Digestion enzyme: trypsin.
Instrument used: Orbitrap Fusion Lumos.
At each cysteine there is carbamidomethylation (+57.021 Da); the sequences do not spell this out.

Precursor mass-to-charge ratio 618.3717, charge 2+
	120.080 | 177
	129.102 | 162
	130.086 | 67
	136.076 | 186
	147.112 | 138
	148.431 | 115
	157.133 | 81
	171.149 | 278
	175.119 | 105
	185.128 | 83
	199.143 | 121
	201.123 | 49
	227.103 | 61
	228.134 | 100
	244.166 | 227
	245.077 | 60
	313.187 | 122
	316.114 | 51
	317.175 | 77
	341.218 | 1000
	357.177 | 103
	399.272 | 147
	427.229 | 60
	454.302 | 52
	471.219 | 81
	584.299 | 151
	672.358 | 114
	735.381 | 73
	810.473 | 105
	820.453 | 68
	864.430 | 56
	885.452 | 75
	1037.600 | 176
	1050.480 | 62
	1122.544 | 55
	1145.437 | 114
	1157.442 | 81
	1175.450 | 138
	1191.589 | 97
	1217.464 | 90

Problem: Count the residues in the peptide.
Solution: It contains 11 residues.

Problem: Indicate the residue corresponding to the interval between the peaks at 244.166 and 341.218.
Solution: Taking the difference yields 97.052, in agreement with proline (P), residue mass 97.053.

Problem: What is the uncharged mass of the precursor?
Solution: 1234.729 Da = 2 × (m/z − 1.00728).

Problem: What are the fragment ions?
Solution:
ion	m/z
y1 +K	147.112
y2 +P	244.166
y3 +P	341.218
y4 +I	454.302
y7 +ENI	810.473
y9 +NI	1037.600
b2 +VV	199.143
b3 +N	313.187
y1-H2O	129.102
y1-NH3	130.086
a2	171.149
int. NI	228.134
int. NIE	357.177
int. NIEN	471.219

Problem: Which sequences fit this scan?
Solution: VVNIENIIPPK (0.99)

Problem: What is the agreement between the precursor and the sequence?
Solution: Computed m/z 618.3715, giving +0.3 ppm error.

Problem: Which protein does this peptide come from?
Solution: Tetratricopeptide repeat protein 18 (g.25159, A0A1B6GW01, Cuerna arida), residues 30 to 40.

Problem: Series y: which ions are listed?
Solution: y1, y2, y3, y4, y7 and y9.